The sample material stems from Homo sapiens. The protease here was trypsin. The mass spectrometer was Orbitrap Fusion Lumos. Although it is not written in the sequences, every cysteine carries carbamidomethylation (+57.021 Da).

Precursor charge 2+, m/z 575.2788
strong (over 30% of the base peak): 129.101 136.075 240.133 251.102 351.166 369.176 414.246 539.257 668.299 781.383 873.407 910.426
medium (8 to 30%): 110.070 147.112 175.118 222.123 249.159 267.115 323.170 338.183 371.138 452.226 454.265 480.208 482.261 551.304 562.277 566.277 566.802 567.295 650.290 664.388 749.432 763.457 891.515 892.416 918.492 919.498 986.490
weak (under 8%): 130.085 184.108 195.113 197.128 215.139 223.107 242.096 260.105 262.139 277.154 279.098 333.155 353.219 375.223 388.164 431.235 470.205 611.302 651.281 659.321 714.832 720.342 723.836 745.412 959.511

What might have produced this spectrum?
[Gln->pyro-Glu]-QKELESNYR
Confidence: almost certain, 99%

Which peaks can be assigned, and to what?
175.118 y1; 338.183 y2; 452.226 y3; 539.257 y4; 668.299 y5; 781.383 y6; 910.426 y7; 240.133 b2; 369.176 b3; 482.261 b4; 611.302 b5; 650.290 y5-H2O; 892.416 y7-H2O; 222.123 b2-H2O; 223.107 b2-NH3; 351.166 b3-H2O; 454.265 a4; 566.277 precursor-H2O^2+; 136.075 imm Y

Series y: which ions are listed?
y1, y2, y3, y4, y5, y6 and y7.

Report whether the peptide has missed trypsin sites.
The sequence shows 1: after K2.

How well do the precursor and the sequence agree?
The theoretical m/z is 575.2804, which gives an error of -2.7 ppm.